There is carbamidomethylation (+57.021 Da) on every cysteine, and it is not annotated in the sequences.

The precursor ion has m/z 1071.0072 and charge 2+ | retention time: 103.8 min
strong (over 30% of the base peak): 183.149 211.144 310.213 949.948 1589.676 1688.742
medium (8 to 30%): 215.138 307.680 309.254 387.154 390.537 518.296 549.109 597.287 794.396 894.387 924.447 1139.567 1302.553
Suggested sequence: EIPIVGDDYVDMEFGSGAVK [90%]
Elemental formula: C95H145N21O33S
Mass error: -1.7 ppm
Backbone bonds with an ion: 5 of 19
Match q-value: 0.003
From protein: Valine--tRNA ligase (valS, Q05873)
Protein positions: 258-277
Taxon: Bacillus subtilis
Order not shown by the fragments: E1-I2, P3-I4, G6-M12, E13-F14, G15-K20
Labelled peaks:
int(IP-CO) 183.149
int(IP) 211.144
a2 215.138
int(PIV) 310.213
y6 518.296
int(PIVGDD) 597.287
y8 794.396
y18^2 949.948
y15 1589.676
y16 1688.742

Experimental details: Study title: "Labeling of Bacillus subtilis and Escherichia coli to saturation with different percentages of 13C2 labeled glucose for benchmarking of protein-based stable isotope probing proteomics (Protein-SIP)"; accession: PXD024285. Species in the dataset: Escherichia coli and Bacillus subtilis subsp. subtilis 6051-HGW. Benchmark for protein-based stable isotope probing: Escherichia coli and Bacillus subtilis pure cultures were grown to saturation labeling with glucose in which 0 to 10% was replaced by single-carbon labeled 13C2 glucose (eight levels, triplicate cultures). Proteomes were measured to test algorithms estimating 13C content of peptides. The sample: strain: ATCC 6051; material: cells; medium: Bacillus minimal medium with glucose; treatment: glucose-2-13C labeling; dose: 0% 13C2 glucose (natural abundance). The sample was digested using trypsin. Instrument: Q Exactive Plus, HCD.